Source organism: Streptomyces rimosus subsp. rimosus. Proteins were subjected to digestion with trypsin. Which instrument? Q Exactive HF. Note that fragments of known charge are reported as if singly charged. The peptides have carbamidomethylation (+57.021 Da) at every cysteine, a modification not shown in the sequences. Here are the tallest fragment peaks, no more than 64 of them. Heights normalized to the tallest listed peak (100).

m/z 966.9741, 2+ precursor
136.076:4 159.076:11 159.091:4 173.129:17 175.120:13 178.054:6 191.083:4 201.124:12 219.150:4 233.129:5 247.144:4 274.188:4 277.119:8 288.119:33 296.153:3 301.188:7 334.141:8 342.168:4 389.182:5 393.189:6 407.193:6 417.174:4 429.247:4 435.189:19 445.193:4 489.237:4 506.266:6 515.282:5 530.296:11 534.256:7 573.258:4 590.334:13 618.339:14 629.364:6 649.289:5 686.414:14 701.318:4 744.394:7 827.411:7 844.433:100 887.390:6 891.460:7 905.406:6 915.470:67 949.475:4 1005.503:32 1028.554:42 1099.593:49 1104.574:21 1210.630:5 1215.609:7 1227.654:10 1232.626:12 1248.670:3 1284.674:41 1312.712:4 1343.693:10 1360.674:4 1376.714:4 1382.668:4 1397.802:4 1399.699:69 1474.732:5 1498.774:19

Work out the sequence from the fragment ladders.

Precursor (2+) at m/z 966.9741: neutral mass 1931.934 Da.

With water plus a proton (19.018) as the starting point, the y ladder from the C-terminus reads:
y1 175.120: +156.102 = R
y2 274.188: +99.068 = V
y(n) 618.339: +344.151 = a stretch of undetermined residues
y(n) 844.433: +226.094 = a gap, perhaps E + P
y(n) 915.470: +71.037 = A
y(n) 1028.554: +113.084 = L/I
y(n) 1099.593: +71.039 = A
y(n) 1227.654: +128.061 = Q
y(n) 1284.674: +57.020 = G
y(n) 1399.699: +115.025 = D
y(n) 1498.774: +99.075 = V
MH+ exceeds the last y ion by 434.17, corresponding to a stretch of undetermined residues

Start at 1.007 (a proton) and follow the b series from the N-terminus:
b2 159.076: +158.069 = a gap, perhaps A + S, or G + T
b3 288.119: +129.043 = E
b4 435.189: +147.070 = F
b5 534.256: +99.067 = V
b6 649.289: +115.033 = D
b(n) 905.406: +256.117 = tentatively Q + Q

The steps fix [gap 158.069]EFVDGQALA[gap 226.094][gap 344.151]VR, where a mass stands for residues that they leave open. Leu and Ile weigh the same, so both are written L.

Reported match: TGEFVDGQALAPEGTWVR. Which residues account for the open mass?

158.069 Da is TG, whose residues add up to 158.069.
226.094 Da is PE, whose residues add up to 226.095.
344.151 Da is GTW, whose residues add up to 344.148.
Whole peptide: calculated 1931.938 Da, measured 1931.934.

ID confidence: confident
Marked peaks: 159.076: b2 | 159.091: imm(W) | 175.120: y1 | 219.150: int(FV-28) | 247.144: int(FV) | 274.188: y2 | 277.119: int(EF) | 288.119: b3 | 334.141: int(GEF) | 407.193: a4 | 417.174: b4-18 | 435.189: b4 | 506.266: y9-17(2+) | 534.256: b5 | 618.339: y5 | 649.289: b6 | 827.411: y7-17 | 844.433: y7 | 887.390: b9-18 | 905.406: b9 | 915.470: y8 | 1028.554: y9 | 1099.593: y10 | 1210.630: y11-17 | 1227.654: y11 | 1284.674: y12 | 1382.668: y13-17 | 1399.699: y13 | 1498.774: y14